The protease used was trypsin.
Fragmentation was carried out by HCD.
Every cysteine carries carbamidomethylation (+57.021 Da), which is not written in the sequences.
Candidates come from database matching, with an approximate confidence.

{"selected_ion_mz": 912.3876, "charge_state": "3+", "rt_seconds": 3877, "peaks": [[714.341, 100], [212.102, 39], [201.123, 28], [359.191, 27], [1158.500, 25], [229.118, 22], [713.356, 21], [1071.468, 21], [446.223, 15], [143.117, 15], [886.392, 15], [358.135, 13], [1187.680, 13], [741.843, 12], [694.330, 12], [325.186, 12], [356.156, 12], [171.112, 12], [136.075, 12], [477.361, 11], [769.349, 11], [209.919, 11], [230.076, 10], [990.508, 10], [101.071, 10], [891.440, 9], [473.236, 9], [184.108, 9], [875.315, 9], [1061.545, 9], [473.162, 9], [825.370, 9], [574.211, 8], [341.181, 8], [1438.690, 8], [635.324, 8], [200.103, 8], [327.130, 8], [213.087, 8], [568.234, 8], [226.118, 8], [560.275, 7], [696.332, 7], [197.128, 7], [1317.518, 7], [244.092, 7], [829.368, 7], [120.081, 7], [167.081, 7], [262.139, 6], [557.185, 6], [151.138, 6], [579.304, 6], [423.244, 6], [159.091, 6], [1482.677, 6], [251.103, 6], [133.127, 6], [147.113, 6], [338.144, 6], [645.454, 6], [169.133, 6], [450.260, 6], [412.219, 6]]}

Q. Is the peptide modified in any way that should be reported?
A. Yes: deamidation on N24.

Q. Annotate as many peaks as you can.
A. immonium Q 101.07, immonium Y 136.08, y(1) 147.11, immonium W 159.09, int. NP-CO 184.11, int. LS 201.12, int. NP 212.10, int. DP 213.09, b(2) 230.08, int. DQ 244.09, y(2) 262.14, int. PNL 325.19, int. NPN(deam) 327.13, y(3)-H2O 341.18, int. PGSN 356.16, b(3) 358.14, y(3) 359.19, int. PNLS 412.22, b(4) 473.16, y(4) 473.24, b(5)-NH3 557.19, int. PGSNPN(deam) 568.23, b(5) 574.21, y(7)-H2O 696.33, y(7) 714.34, y(15)²⁺ 741.84, y(8) 829.37, b(7) 875.32, y(9) 886.39, y(11) 1071.47, y(12) 1158.50, y(15) 1482.68

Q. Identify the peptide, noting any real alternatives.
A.
1. NDQDTWDYTNPNLSGQGDPGSNPN(deam)K (confidence 99%)

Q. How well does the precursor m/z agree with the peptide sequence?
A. By calculation the m/z is 912.3866, which means an error of +1.1 ppm.